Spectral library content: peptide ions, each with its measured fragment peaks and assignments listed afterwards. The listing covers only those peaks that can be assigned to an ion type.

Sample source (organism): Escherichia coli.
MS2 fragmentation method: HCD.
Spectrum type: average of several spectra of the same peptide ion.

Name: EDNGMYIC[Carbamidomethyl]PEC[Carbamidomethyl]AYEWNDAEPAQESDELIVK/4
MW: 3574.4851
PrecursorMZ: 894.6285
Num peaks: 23
129.102 57 y1-H2O
130.087 79 y1-NH3
136.076 298 immonium Y
147.113 145 y1
159.092 314 immonium W
169.097 67 int. PA
246.182 169 y2
293.114 57 int. YE
297.156 124 int. PAQ
301.114 58 int. NDA
359.266 101 y3
416.157 64 int. WND
472.351 58 y4
601.393 77 y5
614.825 387 y11²⁺
716.419 57 y6
803.451 144 y7
932.494 151 y8
1060.553 100 y9
1131.589 82 y10
1228.644 999 y11
1428.720 93 y13
1543.755 61 y14
Certainty: 99%